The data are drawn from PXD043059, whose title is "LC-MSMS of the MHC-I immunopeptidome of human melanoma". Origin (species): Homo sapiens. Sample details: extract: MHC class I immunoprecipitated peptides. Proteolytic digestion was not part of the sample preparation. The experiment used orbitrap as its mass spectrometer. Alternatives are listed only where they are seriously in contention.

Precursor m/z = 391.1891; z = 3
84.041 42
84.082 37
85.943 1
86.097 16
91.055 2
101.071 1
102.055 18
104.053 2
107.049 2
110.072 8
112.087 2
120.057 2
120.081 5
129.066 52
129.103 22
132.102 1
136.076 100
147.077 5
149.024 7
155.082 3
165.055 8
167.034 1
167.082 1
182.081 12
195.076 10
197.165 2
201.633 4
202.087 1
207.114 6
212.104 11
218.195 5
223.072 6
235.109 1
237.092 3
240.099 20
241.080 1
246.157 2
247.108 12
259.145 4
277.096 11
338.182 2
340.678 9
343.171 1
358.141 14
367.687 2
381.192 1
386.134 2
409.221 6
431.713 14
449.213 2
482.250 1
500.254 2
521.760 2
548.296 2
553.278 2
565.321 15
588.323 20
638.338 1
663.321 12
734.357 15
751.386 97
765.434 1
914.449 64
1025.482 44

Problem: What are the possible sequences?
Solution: EQYADRARY (0.99)

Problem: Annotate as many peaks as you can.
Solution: 136.076 Imm-Y | 751.386 y6 | 914.449 y7 | 1025.482 y8-NH3 | 240.099 b2-H2O | 102.055 a1 | 734.357 y6-NH3 | 565.321 y4 | 182.081 y1 | 663.321 y5-NH3 | 340.678 y5^2 | 409.221 y3 | 207.114 int. YA-CO | 112.087 Imm-R-NH3 | 521.760 y8^2 | 338.182 y2 | 449.213 y7-NH3^2 | 367.687 y6-NH3^2 | 548.296 y4-NH3 | 343.171 int. ADR | 101.071 Imm-Q | 235.109 int. YA | 241.080 b2-NH3

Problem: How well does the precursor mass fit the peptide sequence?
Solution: The theoretical m/z is 391.1879, which gives an error of +3.1 ppm.

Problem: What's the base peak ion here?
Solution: m/z 136.076 is identified as Imm-Y, representing the immonium ion of tyrosine.

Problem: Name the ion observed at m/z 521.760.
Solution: You are looking at y8^2 at m/z 521.760, which corresponds to the last 8 residues (QYADRARY), charge 2+.